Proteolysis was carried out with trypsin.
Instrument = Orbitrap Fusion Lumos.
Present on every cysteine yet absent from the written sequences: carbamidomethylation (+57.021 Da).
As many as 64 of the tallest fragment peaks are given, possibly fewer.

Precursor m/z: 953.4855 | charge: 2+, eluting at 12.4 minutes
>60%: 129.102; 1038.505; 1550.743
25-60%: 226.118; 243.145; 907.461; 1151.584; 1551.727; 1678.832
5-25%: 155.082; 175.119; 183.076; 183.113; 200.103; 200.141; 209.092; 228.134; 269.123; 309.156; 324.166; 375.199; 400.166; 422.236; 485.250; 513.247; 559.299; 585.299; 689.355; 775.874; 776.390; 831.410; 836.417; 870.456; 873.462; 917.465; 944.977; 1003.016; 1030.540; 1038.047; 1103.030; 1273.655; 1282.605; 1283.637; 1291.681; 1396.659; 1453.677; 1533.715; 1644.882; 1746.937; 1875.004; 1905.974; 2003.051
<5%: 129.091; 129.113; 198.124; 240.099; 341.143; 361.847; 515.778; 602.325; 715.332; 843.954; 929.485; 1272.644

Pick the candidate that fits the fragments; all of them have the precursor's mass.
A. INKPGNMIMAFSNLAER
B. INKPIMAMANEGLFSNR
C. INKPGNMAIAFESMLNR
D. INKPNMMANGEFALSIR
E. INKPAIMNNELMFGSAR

Which one? A, INKPGNMIMAFSNLAER.

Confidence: 0.99
Assignments: 129.113 is imm R, 155.082 is int PG, 175.119 is y1, 200.141 is a2, 228.134 is b2, 243.145 is int NK, 269.123 is int PGN, 375.199 is y3, 400.166 is int PGNM, 513.247 is int PGNMI, 585.299 is y5-NH3, 602.325 is y5, 689.355 is y6, 775.874 is y14++, 831.410 is y15-NH3++, 836.417 is y7, 907.461 is y8, 944.977 is parent-NH3++, 1038.505 is y9, 1151.584 is y10, 1396.659 is y12, 1453.677 is y13, 1533.715 is y14-NH3, 1550.743 is y14, 1678.832 is y15